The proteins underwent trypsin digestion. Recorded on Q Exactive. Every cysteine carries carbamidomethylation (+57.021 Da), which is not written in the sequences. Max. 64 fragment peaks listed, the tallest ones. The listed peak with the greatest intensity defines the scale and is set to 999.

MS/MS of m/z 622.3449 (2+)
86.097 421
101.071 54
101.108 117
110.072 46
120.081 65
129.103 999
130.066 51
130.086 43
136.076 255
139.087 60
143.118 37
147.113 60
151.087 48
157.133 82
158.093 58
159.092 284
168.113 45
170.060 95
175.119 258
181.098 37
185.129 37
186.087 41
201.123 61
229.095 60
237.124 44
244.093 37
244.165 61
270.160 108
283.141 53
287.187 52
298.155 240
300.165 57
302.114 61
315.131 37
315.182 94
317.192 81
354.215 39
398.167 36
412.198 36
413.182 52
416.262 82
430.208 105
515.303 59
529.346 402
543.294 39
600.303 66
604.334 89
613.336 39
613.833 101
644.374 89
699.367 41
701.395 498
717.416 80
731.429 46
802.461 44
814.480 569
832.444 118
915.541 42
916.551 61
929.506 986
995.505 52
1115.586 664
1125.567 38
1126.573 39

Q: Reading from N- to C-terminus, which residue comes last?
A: R, arginine.

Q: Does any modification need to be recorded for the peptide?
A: None to report.

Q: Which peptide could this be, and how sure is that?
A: KWDLGDIVAAR, confident

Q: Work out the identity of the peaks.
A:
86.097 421 L/I immonium
101.071 54 unknown
101.108 117 a1+
110.072 46 unknown
120.081 65 unknown
129.103 999 unknown
130.066 51 unknown
130.086 43 unknown
136.076 255 unknown
139.087 60 unknown
143.118 37 unknown
147.113 60 unknown
151.087 48 unknown
157.133 82 unknown
158.093 58 y1-NH3+
159.092 284 W immonium
168.113 45 unknown
170.060 95 unknown
175.119 258 y1+
181.098 37 unknown
185.129 37 unknown
186.087 41 unknown
201.123 61 unknown
229.095 60 unknown
237.124 44 unknown
244.093 37 unknown
244.165 61 unknown
270.160 108 unknown
283.141 53 unknown
287.187 52 a2+
298.155 240 b2-NH3+
300.165 57 y3-NH3+
302.114 61 internal WD
315.131 37 unknown
315.182 94 b2+
317.192 81 y3+
354.215 39 unknown
398.167 36 unknown
412.198 36 b3-H2O+
413.182 52 b3-NH3+
416.262 82 y4+
430.208 105 b3+
515.303 59 unknown
529.346 402 y5+
543.294 39 b4+
600.303 66 unknown
604.334 89 unknown
613.336 39 precursor-H2O++
613.833 101 precursor-NH3++
644.374 89 y6+
699.367 41 unknown
701.395 498 y7+
717.416 80 unknown
731.429 46 unknown
802.461 44 unknown
814.480 569 y8+
832.444 118 unknown
915.541 42 unknown
916.551 61 unknown
929.506 986 y9+
995.505 52 unknown
1115.586 664 y10+
1125.567 38 unknown
1126.573 39 unknown

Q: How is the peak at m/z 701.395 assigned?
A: You are looking at y7+ at m/z 701.395, which corresponds to the last 7 residues (GDIVAAR), charge 1+.

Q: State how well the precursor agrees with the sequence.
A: The calculated m/z is 622.3433, so the error is +2.6 ppm.

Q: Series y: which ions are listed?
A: y1, y3, y4, y5, y6, y7, y8, y9 and y10.